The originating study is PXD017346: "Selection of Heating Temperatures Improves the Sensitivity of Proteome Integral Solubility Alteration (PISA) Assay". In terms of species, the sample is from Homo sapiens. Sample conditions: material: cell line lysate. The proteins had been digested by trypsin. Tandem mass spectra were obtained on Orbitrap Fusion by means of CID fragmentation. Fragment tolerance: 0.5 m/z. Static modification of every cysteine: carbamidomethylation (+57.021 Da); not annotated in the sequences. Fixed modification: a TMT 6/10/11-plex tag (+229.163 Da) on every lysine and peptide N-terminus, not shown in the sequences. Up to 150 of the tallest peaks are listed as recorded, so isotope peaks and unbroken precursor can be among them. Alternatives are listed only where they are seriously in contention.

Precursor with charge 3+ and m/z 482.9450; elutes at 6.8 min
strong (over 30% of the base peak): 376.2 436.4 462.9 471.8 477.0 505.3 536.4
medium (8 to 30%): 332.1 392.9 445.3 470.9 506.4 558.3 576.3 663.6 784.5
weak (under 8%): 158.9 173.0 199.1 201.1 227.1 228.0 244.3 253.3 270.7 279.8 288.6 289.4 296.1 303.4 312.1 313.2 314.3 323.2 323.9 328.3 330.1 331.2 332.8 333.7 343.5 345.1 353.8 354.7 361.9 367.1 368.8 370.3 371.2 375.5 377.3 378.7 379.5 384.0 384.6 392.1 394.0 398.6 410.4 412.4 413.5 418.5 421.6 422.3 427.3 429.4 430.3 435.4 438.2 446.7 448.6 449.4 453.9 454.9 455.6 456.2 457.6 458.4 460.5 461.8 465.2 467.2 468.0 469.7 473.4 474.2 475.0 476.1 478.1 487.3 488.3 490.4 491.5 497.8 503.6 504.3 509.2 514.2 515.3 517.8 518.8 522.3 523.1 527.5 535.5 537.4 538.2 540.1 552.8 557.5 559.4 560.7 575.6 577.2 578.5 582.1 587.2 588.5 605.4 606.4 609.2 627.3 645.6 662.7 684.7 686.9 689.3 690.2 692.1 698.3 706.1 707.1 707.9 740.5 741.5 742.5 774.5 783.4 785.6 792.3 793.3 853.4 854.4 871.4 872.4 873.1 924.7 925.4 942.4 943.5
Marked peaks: 323.2 = y4-H2O(2+), 328.3 = b4(2+), 332.1 = y4(2+), 376.2 = y1, 377.3 = y1 iso1, 392.9 = b5(2+), 427.3 = b6-H2O(2+), 436.4 = b6(2+), 445.3 = y6(2+), 462.9 = b7-H2O(2+), 471.8 = b7(2+), 477.0 = prec-H2O(3+), 505.3 = y2, 506.4 = y2 iso1, 527.5 = b8-H2O(2+), 536.4 = b8(2+), 558.3 = b3, 576.3 = y3, 577.2 = y3 iso1, 784.5 = b5, 785.6 = b5 iso1, 871.4 = b6, 872.4 = b6 iso1
Suggested sequence: LSQPESAEK - secure, 99%
Monoisotopic mass: 1445.8132 Da
Mass error: +0.0 ppm
Cleavages seen: 6 of 8
Species: Homo sapiens
Observed mass: 1445.813 Da